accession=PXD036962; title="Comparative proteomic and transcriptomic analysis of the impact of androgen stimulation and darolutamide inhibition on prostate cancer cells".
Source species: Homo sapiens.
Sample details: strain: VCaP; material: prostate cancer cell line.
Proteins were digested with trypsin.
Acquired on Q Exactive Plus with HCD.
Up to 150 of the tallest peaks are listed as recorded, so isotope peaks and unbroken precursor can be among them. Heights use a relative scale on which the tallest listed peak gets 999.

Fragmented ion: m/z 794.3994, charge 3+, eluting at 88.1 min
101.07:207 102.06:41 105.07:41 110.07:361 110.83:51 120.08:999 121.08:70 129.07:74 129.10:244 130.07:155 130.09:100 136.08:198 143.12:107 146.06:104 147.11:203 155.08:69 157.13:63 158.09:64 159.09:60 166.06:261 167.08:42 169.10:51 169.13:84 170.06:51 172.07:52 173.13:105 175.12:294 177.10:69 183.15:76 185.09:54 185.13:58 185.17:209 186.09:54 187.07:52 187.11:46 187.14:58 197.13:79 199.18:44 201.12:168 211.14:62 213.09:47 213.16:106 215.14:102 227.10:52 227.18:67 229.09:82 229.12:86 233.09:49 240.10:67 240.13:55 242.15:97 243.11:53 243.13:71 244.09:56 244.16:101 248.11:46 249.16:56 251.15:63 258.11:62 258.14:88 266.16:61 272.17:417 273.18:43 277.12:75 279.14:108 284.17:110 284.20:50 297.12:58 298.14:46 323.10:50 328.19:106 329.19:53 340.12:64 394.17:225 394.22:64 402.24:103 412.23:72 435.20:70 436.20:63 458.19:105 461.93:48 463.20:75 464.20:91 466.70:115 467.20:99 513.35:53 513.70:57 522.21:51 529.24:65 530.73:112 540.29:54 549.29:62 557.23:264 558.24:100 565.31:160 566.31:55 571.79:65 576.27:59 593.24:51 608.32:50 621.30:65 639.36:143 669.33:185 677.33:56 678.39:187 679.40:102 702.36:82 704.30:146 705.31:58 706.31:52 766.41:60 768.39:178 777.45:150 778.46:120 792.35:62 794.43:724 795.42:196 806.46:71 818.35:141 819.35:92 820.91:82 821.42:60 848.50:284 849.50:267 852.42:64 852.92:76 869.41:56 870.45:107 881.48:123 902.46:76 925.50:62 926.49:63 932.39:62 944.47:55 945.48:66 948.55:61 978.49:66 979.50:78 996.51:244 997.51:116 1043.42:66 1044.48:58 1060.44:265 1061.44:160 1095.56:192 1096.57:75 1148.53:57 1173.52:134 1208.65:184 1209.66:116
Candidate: [Formyl]-HIDYFNNQIIVDLVEQQHK 0.85
Modified residues: formylation on the N-terminus; Molecular formula: C107H161N29O33; Theoretical neutral mass: 2380.1812 Da; Mass error: -2.0 ppm; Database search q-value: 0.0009; Residues whose order the peaks leave open: none
Ion assignments: 147.11 is y1 +K, 284.17 is y2 +H, 412.23 is y3 +Q, 540.29 is y4 +Q, 669.33 is y5 +E, 768.39 is y6 +V, 881.48 is y7 +L, 996.51 is y8 +D, 1095.56 is y9 +V, 1208.65 is y10 +I, 166.06 is b1 +[Formyl]-H, 279.14 is b2 +I, 394.17 is b3 +D, 557.23 is b4 +Y, 704.30 is b5 +F, 818.35 is b6 +N, 932.39 is b7 +N, 466.70 is b7 2+, 1060.44 is b8 +Q, 530.73 is b8 2+, 1173.52 is b9 +I, 129.10 is y1-H2O, 130.09 is y1-NH3, 266.16 is y2-H2O, 394.22 is y3-H2O, 978.49 is y8-H2O, 458.19 is b7-NH3 2+, 1043.42 is b8-NH3, 522.21 is b8-NH3 2+, 251.15 is a2, 529.24 is a4, 185.17 is internal IV-CO, 199.18 is internal II-CO, 201.12 is internal ID-CO, 213.16 is internal IV, 227.18 is internal II, 229.12 is internal ID, 240.10 is internal EQ-H2O, 242.15 is internal QI, 243.11 is internal NQ, 258.11 is internal EQ, 328.19 is internal IVD, 101.07 is immonium Q, 102.06 is immonium E, 110.07 is immonium H, 120.08 is immonium F, 136.08 is immonium Y, 121.08 is immonium F 13C, 467.20 is b7 2+ 13C, 558.24 is b4 13C, 705.31 is b5 13C, 706.31 is b5 13C2, 819.35 is b6 13C, 979.50 is y8-H2O 13C, 997.51 is y8 13C, 1061.44 is b8 13C, 1096.57 is y9 13C, 1209.66 is y10 13C